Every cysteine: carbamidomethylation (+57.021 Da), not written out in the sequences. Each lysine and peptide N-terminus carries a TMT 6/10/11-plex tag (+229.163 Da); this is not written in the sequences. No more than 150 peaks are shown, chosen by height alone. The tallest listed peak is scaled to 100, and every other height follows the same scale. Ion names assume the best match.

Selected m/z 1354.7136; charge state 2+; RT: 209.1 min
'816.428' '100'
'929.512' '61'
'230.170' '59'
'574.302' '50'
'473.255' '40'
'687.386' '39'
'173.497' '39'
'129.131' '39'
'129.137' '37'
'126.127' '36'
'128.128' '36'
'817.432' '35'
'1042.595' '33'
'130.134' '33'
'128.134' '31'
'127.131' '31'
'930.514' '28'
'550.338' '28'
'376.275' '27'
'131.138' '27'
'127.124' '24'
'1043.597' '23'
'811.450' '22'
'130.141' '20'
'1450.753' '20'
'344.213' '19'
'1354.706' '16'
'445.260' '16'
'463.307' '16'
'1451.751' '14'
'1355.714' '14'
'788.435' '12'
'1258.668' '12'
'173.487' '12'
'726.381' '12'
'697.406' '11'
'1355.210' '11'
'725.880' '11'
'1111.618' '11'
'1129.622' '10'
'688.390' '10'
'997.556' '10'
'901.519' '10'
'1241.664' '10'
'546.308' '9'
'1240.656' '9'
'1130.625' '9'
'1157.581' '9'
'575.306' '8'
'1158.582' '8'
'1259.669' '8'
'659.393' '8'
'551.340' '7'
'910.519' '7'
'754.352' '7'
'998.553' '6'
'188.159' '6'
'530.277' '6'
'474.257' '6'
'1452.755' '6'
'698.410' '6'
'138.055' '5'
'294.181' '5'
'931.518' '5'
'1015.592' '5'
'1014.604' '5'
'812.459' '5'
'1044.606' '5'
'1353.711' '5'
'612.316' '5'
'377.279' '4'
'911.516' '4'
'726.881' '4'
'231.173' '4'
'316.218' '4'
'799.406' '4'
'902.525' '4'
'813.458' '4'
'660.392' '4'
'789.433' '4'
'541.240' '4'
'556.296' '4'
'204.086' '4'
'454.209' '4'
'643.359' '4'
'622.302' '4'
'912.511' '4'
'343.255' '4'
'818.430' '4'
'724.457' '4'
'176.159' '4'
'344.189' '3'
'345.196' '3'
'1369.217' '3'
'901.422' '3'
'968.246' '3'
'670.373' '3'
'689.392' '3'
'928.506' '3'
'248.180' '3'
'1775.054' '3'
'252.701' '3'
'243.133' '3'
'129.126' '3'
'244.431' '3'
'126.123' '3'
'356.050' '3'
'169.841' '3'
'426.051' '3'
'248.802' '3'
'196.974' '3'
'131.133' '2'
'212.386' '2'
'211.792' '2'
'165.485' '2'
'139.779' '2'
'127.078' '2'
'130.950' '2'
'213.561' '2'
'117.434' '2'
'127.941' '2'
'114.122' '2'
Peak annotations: 376.275 y1 +K, 463.307 y2 +S, 550.338 y3 +S, 697.406 y4 +F, 811.450 y5 +N, 910.519 y6 +V, 997.556 y7 +S, 1157.581 y8 +C, 1450.753 y11 +PPV, 725.880 y11++, 344.213 b1 +N, 473.255 b2 +E, 574.302 b3 +T, 687.386 b4 +L, 816.428 b5 +E, 929.512 b6 +L, 1042.595 b7 +L, 1129.622 b8 +S, 1258.668 b9 +E, 556.296 b3-H2O, 799.406 b5-NH3, 1111.618 b8-H2O, 1240.656 b9-H2O, 316.218 a1, 445.260 a2, 546.308 a3, 659.393 a4, 788.435 a5, 901.519 a6, 1014.604 a7, 1354.706 precursor++, 243.133 int(LE), 294.181 int(PPV), 454.209 int(PPVC), 541.240 int(PPVCS), 230.170 tag ion, 126.123 tag reporter, 126.127 tag reporter, 127.124 tag reporter, 127.131 tag reporter, 128.128 tag reporter, 128.134 tag reporter, 129.126 tag reporter, 129.131 tag reporter, 129.137 tag reporter, 130.134 tag reporter, 130.141 tag reporter, 131.133 tag reporter, 131.138 tag reporter, 231.173 tag ion isotope, 377.279 y1 isotope, 474.257 b2 isotope, 551.340 y3 isotope, 575.306 b3 isotope, 660.392 a4 isotope, 688.390 b4 isotope, 689.392 b4 2nd isotope, 698.410 y4 isotope, 726.381 y11++ isotope, 726.881 y11++ 2nd isotope, 789.433 a5 isotope, 812.459 y5 isotope, 813.458 y5 2nd isotope, 817.432 b5 isotope, 818.430 b5 2nd isotope, 902.525 a6 isotope, 911.516 y6 isotope, 912.511 y6 2nd isotope, 930.514 b6 isotope, 931.518 b6 2nd isotope, 998.553 y7 isotope, 1043.597 b7 isotope, 1044.606 b7 2nd isotope, 1130.625 b8 isotope, 1158.582 y8 isotope, 1241.664 b9-H2O isotope, 1259.669 b9 isotope, 1355.210 precursor++ isotope, 1355.714 precursor++ 2nd isotope, 1451.751 y11 isotope, 1452.755 y11 2nd isotope
Proposed sequence: NETLELLSEPPVCSVNFSSK
Confidence in the match: 99%
Error: -0.7 ppm
Backbone bonds with an ion: 17 of 19
Order taken from the database: P10-V12

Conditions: Taxonomy: Sus scrofa domesticus. Experimental condition: strain: Large White; material: myocardial tissue. The sample was digested using trypsin. These are HCD spectra acquired on Orbitrap Fusion.